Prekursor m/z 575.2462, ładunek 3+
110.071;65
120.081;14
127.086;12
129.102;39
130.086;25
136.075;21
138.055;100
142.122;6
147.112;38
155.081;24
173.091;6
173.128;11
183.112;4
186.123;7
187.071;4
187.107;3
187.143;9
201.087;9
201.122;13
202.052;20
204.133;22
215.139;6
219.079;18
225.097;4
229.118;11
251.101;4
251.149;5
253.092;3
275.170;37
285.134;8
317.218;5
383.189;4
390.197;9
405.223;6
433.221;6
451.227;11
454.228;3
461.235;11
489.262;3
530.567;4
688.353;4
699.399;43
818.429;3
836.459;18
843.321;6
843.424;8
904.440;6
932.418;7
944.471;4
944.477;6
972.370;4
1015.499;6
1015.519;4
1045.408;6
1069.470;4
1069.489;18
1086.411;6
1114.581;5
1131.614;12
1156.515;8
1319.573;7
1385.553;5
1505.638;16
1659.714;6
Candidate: AM(ox)ADYSHDENLADAGK
Est. probability: 0.99
Mods: oxidation on M2
Formula: C70H106N20O29S
Mass error: +0.7 ppm
Explained intensity: 49%
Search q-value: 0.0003
Measured neutral mass: 1722.717 Da
Stretches of unproven order: A1-M2, A3-D4, D8-E9, N10-L11
Interpreted peaks:
H immonium	110.071
y1-18	129.102
y1	147.112
y3	275.170
y1-17	130.086
b2-64	155.081
y2	204.133
Y immonium	136.075
y10	1069.489
b2	219.079
y14	1505.638
y5	461.235
y4	390.197
y11	1156.515
y2-18	186.123
y9	932.418
y12	1319.573
b10-64	1086.411
b8-64	843.321
b13-64	1385.553
b9-64	972.370
y7	688.353
y2-17	187.107

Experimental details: For digestion, trypsin was used. Note that the instrument was Q Exactive. Fragment peaks have been charge-reduced to 1+ wherever their charge could be determined.